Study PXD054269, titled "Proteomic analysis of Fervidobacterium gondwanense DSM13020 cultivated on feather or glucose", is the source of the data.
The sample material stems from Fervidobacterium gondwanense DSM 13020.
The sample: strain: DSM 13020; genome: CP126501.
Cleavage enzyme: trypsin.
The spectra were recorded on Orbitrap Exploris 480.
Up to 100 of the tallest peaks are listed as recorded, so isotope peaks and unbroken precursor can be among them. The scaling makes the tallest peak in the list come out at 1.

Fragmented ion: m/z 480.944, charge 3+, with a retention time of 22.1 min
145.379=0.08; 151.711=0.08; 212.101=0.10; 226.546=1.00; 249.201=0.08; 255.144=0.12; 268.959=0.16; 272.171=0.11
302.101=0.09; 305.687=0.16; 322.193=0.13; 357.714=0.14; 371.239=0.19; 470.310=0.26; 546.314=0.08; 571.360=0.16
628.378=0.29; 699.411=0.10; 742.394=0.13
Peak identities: [(255.144, "y(2)-17"), (272.171, "y(2)"), (302.101, "internal DGE"), (305.687, "y(6)-18^2"), (371.239, "y(3)"), (470.310, "y(4)"), (571.360, "y(5)"), (628.378, "y(6)"), (699.411, "y(7)")]
Peptide call: KKDGELAAGTVVPR [90%]
Mods: none
Elemental formula: C62H109N19O20
Calculated monoisotopic mass: 1439.8096 Da
Matched intensity: 43%
Bonds covered: 6 of 13
Organism: Fervidobacterium gondwanense